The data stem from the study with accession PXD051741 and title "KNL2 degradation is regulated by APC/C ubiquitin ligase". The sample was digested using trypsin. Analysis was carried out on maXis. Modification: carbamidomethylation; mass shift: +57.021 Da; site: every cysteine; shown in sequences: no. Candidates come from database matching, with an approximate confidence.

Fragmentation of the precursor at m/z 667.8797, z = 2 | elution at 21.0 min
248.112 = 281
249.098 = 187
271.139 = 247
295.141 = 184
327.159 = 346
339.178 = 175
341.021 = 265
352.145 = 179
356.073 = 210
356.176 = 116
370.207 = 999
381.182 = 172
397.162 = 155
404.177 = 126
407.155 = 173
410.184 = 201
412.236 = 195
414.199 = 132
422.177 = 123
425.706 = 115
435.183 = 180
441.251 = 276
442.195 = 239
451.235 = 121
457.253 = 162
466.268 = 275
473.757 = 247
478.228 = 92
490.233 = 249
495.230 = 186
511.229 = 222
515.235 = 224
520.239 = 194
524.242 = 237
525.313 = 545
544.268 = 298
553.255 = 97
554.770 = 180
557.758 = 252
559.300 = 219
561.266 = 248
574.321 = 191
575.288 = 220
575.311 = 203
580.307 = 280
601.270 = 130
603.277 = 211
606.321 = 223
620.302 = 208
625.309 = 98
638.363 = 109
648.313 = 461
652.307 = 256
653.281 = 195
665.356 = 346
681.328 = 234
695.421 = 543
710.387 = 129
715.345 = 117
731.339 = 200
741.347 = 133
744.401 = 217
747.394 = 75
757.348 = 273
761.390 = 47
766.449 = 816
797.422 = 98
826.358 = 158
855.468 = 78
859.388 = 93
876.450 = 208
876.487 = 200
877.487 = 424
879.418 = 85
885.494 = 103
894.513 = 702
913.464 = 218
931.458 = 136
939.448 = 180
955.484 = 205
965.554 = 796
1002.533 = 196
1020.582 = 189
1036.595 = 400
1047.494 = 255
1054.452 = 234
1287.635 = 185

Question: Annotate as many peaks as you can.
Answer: 412.236 y3; 525.313 y4; 695.421 y6; 766.449 y7; 894.513 y8; 965.554 y9; 1036.595 y10; 370.207 b4; 441.251 b5; 877.487 y8-NH3; 574.321 y11-NH3++; 271.139 internal QAA

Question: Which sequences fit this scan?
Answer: AVQAAQAAVLQHK
Confidence: confident, 99%

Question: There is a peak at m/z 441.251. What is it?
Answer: m/z 441.251 is identified as b5, representing the first 5 residues (AVQAA), charge 1+.

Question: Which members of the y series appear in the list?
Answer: y3, y4, y6, y7, y8, y9 and y10.